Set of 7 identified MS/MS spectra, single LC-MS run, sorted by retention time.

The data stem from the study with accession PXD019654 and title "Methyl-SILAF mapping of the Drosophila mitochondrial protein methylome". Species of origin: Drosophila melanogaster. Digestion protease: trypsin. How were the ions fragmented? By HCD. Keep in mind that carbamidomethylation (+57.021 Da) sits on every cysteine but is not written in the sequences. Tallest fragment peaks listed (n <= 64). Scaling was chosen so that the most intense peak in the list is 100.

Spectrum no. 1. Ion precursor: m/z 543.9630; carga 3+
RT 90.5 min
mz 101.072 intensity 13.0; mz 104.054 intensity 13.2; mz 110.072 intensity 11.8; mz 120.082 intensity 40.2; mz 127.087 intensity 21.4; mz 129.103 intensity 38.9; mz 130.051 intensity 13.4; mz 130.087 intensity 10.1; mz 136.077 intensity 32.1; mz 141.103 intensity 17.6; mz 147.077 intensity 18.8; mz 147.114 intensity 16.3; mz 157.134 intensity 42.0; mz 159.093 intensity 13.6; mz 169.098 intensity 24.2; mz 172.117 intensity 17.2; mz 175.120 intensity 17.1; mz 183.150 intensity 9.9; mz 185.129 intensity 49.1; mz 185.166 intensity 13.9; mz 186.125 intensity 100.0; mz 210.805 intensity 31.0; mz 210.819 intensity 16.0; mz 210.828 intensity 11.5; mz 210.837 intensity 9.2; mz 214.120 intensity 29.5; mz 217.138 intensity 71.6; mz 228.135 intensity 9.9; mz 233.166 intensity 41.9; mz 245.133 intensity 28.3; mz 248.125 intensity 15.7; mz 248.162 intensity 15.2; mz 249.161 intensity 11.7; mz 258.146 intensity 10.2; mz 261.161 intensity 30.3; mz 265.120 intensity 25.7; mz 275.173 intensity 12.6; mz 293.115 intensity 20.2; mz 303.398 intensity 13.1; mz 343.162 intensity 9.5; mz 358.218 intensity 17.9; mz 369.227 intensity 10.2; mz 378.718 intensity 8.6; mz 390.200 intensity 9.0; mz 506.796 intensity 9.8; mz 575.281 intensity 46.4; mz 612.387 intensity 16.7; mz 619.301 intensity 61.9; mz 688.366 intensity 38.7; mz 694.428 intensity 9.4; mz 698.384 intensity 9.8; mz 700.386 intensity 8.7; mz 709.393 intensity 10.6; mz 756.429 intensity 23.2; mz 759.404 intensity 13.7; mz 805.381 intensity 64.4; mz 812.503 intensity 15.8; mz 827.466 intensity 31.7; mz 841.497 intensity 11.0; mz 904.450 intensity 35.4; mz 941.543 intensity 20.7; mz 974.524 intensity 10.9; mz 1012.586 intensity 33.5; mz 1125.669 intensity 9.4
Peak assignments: 147.114: y1, 275.173: y2, 390.200: y3, 575.281: y5, 688.366: y6, 759.404: y7, 245.133: b2, 358.218: b3, 129.103: y1-H2O, 130.087: y1-NH3, 258.146: y2-NH3, 217.138: a2, 101.072: Q immonium, 104.054: M immonium
Candidate: MILVQANTAIGQDQK (0.99)
Molecular formula: C69H120N20O23S | Precursor error: +7.1 ppm | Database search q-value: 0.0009

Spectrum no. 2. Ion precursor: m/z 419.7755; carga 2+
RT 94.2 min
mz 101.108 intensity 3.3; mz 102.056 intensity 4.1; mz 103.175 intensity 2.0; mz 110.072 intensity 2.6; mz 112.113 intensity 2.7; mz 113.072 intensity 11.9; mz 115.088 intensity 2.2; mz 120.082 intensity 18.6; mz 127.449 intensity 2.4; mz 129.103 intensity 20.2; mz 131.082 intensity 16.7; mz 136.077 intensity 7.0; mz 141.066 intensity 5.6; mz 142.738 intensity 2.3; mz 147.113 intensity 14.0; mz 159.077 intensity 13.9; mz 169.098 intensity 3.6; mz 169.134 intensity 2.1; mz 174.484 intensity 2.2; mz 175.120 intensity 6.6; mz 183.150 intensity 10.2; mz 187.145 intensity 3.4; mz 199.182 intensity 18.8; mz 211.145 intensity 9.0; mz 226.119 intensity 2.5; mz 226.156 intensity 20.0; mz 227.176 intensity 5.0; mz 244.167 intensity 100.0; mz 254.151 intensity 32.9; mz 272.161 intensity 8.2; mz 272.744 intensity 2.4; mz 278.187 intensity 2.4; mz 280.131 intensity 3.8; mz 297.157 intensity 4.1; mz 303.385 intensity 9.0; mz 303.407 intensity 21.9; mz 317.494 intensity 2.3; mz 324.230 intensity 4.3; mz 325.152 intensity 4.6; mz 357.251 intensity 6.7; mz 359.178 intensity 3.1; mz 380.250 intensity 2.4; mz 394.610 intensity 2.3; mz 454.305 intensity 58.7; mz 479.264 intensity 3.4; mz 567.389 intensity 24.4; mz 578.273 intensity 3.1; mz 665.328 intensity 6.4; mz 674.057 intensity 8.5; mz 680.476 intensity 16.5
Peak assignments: 147.113: y1, 244.167: y2, 357.251: y3, 454.305: y4, 567.389: y5, 680.476: y6, 159.077: b2, 272.161: b3, 129.103: y1-H2O, 226.156: y2-H2O, 141.066: b2-H2O, 254.151: b3-H2O, 131.082: a2, 183.150: int(IP-CO), 199.182: int(II-CO), 211.145: int(IP), 227.176: int(II), 324.230: int(IIP), 101.108: K immonium
Candidate: GTIIPLPK (0.99)
Molecular formula: C40H71N9O10 | Precursor error: +4.8 ppm | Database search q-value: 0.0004 | Protein match: Phosphoenolpyruvate carboxykinase [GTP] (Pepck2, Q7JXB5)

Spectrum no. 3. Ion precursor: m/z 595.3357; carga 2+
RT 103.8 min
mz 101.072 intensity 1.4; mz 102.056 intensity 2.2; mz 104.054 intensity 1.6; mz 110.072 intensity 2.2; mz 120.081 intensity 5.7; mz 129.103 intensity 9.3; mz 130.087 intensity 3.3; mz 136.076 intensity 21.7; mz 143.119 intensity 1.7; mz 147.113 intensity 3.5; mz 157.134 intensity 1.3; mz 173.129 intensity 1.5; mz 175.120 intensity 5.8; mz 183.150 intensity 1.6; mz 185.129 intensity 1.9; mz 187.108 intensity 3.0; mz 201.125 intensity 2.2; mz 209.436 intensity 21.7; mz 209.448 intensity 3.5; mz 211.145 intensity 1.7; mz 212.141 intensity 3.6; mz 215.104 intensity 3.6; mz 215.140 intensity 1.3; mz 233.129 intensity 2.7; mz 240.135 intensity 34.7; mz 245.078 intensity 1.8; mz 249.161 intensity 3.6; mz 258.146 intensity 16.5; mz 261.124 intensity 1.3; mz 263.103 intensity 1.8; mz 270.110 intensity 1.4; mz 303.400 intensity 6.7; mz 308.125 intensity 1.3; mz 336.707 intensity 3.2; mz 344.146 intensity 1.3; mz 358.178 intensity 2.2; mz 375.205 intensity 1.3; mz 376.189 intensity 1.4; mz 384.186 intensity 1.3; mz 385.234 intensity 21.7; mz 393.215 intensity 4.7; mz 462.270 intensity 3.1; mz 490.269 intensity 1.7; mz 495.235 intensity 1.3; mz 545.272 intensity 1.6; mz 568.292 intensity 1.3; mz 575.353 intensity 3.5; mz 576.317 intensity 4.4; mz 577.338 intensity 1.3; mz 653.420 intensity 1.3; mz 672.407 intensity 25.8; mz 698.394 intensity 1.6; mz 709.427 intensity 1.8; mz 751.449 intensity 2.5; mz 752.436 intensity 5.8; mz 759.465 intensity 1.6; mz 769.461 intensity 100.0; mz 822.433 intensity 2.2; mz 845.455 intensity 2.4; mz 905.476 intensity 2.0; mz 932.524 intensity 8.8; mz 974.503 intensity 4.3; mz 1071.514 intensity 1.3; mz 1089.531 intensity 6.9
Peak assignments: 175.120: y1, 462.270: y4, 575.353: y5, 672.407: y6, 336.707: y6 2+, 769.461: y7, 385.234: y7 2+, 932.524: y8, 258.146: b3, 751.449: y7-H2O, 752.436: y7-NH3, 240.135: b3-H2O, 173.129: int(SL-CO), 183.150: int(PL-CO), 201.125: int(SL), 211.145: int(PL), 233.129: int(YP-CO), 261.124: int(YP), 358.178: int(YPP), 136.076: Y immonium
Candidate: GSLYPPLSSIR (0.99)
Molecular formula: C54H88N14O16 | Precursor error: +5.5 ppm | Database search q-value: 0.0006 | Protein match: Malic enzyme (Men-b, E1JIZ4)

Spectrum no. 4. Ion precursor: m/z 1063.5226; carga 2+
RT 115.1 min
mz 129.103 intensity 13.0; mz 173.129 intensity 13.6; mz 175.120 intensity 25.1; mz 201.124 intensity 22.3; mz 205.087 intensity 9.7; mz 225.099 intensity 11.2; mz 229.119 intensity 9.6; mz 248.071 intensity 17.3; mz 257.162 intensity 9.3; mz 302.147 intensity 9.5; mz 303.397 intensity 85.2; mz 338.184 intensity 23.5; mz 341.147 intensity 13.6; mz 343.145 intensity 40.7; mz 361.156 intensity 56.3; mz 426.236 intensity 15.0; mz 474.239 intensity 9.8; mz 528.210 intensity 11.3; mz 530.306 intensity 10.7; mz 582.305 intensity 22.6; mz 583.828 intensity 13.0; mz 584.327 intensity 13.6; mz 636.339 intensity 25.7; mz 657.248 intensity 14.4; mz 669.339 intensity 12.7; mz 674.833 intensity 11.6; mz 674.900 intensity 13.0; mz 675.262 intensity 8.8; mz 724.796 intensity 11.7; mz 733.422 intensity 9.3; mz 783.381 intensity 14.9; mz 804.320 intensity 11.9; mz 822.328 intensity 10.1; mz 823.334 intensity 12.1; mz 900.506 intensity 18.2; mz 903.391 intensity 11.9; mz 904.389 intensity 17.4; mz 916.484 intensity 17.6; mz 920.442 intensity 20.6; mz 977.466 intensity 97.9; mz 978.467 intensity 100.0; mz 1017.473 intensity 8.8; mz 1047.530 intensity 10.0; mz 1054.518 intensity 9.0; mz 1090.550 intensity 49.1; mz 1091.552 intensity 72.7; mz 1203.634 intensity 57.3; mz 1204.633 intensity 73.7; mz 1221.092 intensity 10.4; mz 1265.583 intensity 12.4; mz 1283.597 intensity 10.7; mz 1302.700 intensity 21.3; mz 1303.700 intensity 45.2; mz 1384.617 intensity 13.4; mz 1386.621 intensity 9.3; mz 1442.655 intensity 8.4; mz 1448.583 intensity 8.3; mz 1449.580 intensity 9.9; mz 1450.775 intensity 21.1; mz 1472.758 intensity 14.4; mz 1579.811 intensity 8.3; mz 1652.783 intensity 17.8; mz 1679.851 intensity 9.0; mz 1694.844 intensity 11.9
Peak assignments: 636.339: y5, 1442.655: y12, 1652.783: y14, 248.071: b2, 361.156: b3, 474.239: b4, 129.103: y1-H2O, 257.162: y2-H2O, 343.145: b3-H2O, 1054.518: parent-H2O 2+
Candidate: CSILPLSNNTDFQPYTQK (0.90)
Molecular formula: C93H144N24O31S | Precursor error: +7.4 ppm | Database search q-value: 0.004 | Protein match: Glycine--tRNA ligase (GlyRS, Q9VUK8)

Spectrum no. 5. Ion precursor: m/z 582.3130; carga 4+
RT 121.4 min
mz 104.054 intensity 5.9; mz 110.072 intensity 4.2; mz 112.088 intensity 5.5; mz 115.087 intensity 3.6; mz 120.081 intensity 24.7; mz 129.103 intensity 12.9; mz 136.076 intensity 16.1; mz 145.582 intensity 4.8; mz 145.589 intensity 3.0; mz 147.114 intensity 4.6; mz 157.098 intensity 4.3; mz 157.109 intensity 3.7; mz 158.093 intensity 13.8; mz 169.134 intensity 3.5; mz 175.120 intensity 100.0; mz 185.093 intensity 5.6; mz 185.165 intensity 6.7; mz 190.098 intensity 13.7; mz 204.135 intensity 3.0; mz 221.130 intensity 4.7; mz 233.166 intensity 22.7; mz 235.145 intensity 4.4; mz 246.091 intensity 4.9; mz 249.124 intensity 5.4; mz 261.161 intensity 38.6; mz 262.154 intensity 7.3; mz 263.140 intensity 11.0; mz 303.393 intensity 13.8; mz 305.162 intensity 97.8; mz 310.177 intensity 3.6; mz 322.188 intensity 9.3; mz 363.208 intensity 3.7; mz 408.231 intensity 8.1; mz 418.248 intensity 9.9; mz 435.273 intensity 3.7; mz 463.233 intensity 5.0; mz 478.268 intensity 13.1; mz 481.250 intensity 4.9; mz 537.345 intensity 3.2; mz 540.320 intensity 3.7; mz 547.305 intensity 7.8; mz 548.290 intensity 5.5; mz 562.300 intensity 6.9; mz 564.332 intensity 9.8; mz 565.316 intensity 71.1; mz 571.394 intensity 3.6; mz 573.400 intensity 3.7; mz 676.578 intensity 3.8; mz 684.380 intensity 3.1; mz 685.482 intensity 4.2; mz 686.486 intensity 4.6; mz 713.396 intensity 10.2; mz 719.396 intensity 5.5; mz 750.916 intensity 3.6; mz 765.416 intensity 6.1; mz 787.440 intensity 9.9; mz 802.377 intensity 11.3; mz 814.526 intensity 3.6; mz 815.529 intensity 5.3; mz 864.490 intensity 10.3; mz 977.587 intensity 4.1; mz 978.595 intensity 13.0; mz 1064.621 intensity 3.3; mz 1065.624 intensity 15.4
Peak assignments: 147.114: y1, 310.177: y2, 478.268: y4, 765.416: y7, 864.490: y8, 713.396: y13 2+, 246.091: b2, 802.377: b7, 129.103: y1-H2O, 104.054: M immonium, 110.072: H immonium, 136.076: Y immonium
Candidate: MNIKDAEVPVEHVVSSLPAYK (0.90)
Molecular formula: C104H168N26O32S | Precursor error: +8.2 ppm | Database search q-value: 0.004 | Protein match: Protoporphyrinogen oxidase (Ppox, Q9U8D0)

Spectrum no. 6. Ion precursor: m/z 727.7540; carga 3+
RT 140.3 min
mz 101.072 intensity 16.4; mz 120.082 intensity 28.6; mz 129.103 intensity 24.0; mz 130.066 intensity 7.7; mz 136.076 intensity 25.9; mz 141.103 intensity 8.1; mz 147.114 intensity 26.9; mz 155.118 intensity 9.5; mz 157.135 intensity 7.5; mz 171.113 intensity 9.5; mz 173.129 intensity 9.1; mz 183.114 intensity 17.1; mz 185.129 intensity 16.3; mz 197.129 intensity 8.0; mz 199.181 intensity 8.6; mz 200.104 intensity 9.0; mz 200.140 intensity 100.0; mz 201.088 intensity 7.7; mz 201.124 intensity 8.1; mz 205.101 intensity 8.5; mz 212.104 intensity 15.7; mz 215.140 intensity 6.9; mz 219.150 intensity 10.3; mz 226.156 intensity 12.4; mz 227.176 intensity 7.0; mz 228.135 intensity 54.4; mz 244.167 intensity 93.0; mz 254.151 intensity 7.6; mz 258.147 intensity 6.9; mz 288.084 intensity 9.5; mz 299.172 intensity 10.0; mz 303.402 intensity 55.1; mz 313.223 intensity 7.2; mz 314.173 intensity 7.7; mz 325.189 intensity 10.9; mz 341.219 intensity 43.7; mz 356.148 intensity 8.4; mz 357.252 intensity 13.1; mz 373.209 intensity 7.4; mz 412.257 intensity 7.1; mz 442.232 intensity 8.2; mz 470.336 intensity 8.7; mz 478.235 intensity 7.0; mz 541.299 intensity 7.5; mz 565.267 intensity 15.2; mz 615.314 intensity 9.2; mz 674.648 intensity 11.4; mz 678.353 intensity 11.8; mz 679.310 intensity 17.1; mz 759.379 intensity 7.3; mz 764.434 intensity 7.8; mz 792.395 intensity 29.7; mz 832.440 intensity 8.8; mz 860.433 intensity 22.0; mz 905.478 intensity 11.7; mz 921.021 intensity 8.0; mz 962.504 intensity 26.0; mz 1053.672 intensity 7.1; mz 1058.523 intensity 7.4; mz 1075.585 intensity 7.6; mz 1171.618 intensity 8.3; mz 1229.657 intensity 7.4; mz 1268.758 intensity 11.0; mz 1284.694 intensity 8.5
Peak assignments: 147.114: y1, 244.167: y2, 357.252: y3, 470.336: y4, 1053.672: y9, 1268.758: y11, 764.434: y14 2+, 921.021: y17 2+, 228.135: b2, 341.219: b3, 412.257: b4, 541.299: b5, 129.103: y1-H2O, 226.156: y2-H2O, 200.140: a2, 313.223: a3, 314.173: int(LAE), 101.072: Q immonium
Candidate: NLLAEIGAMSQQKVEVLLPK (0.99)
Molecular formula: C97H169N25O29S | Precursor error: +7.5 ppm | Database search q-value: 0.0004 | Protein match: FI01422p (Spn43Ab, A1Z6V5)

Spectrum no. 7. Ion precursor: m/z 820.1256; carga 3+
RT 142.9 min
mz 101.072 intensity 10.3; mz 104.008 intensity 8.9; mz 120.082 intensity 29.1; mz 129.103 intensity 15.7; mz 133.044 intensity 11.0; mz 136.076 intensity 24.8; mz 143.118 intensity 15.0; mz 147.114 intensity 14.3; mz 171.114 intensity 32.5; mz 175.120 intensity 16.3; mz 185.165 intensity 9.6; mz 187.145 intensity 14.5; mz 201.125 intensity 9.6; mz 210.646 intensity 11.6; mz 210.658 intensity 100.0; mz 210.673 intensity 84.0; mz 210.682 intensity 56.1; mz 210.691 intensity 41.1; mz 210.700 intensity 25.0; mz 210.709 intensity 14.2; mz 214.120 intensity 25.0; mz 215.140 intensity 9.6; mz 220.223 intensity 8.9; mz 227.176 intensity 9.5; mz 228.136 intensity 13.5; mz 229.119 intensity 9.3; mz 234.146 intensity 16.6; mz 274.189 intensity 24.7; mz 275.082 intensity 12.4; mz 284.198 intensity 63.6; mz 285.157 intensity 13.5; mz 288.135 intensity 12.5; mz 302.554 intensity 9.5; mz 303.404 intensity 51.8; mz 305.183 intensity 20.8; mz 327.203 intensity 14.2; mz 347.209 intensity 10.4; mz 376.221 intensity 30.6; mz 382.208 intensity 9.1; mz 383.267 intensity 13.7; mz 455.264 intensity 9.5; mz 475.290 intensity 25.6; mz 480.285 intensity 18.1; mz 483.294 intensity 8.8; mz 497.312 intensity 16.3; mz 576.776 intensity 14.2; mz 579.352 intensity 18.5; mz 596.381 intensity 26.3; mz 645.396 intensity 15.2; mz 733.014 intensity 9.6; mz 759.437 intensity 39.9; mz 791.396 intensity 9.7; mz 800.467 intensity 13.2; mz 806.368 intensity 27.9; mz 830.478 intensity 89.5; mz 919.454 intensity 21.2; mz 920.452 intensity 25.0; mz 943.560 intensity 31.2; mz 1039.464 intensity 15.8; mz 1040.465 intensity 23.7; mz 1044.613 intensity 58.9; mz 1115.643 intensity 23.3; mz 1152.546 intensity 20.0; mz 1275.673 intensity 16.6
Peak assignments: 147.114: y1, 234.146: y2, 305.183: y3, 376.221: y4, 475.290: y5, 645.396: y7, 759.437: y8, 830.478: y9, 943.560: y10, 1044.613: y11, 1115.643: y12, 1275.673: y13, 171.114: b2, 284.198: b3, 383.267: b4, 497.312: b5, 596.381: b6, 800.467: b8, 129.103: y1-H2O, 480.285: b5-NH3, 579.352: b6-NH3, 143.118: a2, 187.145: int(TI-CO), 214.120: int(VN), 215.140: int(TI), 227.176: int(IL), 228.136: int(GGI), 275.082: int(NC), 285.157: int(NGI), 327.203: int(LVN), 120.082: F immonium, 133.044: C(cam) immonium
Candidate: GILVNVFGGIVNCATIANGIVAASK (0.99)
Molecular formula: C109H184N30O32S | Precursor error: +5.5 ppm | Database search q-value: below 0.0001